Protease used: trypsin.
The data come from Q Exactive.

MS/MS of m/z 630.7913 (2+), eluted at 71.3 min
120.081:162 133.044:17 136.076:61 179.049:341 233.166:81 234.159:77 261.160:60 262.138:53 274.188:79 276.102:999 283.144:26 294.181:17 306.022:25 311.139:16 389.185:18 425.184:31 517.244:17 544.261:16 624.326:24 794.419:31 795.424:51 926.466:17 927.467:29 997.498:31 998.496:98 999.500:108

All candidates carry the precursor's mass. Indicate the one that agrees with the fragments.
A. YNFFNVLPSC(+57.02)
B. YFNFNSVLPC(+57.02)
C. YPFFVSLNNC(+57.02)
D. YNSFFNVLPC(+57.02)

B, YFNFNSVLPC(+57.02). How many b and y ions match? 2 for A, 5 for B, 1 for C and 3 for D.

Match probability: 99%
Assigned peaks: 179.05 y1, 276.10 y2, 389.19 y3, 311.14 b2, 425.18 b3, 283.14 a2, 120.08 imm. F, 133.04 imm. C(cam), 136.08 imm. Y